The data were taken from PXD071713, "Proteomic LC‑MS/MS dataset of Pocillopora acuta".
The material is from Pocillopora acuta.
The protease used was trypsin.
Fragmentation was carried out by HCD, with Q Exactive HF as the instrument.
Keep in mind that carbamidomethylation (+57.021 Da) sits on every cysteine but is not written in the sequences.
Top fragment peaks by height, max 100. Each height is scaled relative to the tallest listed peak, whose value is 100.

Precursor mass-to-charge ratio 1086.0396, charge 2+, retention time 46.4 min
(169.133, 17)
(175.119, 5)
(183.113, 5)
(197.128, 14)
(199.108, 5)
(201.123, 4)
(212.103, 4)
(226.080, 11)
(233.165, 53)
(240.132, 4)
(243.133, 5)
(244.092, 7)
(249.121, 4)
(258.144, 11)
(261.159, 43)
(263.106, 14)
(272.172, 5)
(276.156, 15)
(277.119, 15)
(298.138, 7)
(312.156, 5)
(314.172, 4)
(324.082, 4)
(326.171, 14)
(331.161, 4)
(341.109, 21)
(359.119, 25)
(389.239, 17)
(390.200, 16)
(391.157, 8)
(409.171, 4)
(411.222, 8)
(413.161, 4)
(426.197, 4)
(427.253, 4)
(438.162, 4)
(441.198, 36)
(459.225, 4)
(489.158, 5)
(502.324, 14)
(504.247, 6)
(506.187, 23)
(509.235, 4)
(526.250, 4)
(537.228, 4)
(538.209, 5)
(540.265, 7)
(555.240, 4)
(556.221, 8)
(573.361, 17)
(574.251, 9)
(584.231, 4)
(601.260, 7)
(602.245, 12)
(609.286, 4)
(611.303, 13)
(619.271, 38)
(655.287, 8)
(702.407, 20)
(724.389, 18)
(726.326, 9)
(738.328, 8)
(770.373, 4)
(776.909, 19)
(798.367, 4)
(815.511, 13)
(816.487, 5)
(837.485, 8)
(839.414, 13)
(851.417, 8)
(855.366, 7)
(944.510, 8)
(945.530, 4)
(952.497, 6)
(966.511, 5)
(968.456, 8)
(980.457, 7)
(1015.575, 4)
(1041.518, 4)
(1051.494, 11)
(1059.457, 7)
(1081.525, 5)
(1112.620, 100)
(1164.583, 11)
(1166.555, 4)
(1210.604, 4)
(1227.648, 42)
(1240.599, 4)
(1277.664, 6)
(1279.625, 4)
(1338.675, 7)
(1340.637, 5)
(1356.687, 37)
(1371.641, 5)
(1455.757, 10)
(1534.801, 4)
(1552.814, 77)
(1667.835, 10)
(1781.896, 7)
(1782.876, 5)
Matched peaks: 169.133 -> int. PV-CO, 197.128 -> int. PV, 226.080 -> int. EN-H2O, 233.165 -> a(2), 243.133 -> int. EI, 244.092 -> int. EN, 249.121 -> int. FE-CO, 258.144 -> y(2)-H2O, 261.159 -> b(2), 276.156 -> y(2), 277.119 -> int. FE, 298.138 -> int. PAE, 312.156 -> int. DPV, 314.172 -> int. AEI, 326.171 -> int. PVE, 341.109 -> int. END-H2O, 359.119 -> int. END, 389.239 -> y(3), 390.200 -> b(3), 411.222 -> int. PAEI, 426.197 -> int. NDPV, 427.253 -> int. IEAL, 441.198 -> int. DPVE, 502.324 -> y(4), 504.247 -> b(4), 506.187 -> int. FEND, 540.265 -> int. PAEIE, 573.361 -> y(5), 601.260 -> b(5)-H2O, 602.245 -> b(5)-NH3, 609.286 -> int. PVEDPA, 611.303 -> int. PAEIEA, 619.271 -> b(5), 702.407 -> y(6), 776.909 -> y(14) 2+, 798.367 -> b(7)-NH3, 1015.575 -> y(9), 1059.457 -> b(9), 1112.620 -> y(10), 1227.648 -> y(11), 1338.675 -> y(12)-H2O, 1356.687 -> y(12), 1455.757 -> y(13), 1534.801 -> y(14)-H2O, 1552.814 -> y(14), 1667.835 -> y(15), 1781.896 -> y(16)
Candidate: LFENDPVEDPAEIEALIEK
Probability correct: 99%
Runners-up: n/a
Modifications: none | Explained intensity: 72% | Backbone bonds with an ion: 14 of 18 | Observed mass: 2170.065 Da | Stretches of unproven order: L1-F2, A11-I13, E18-K19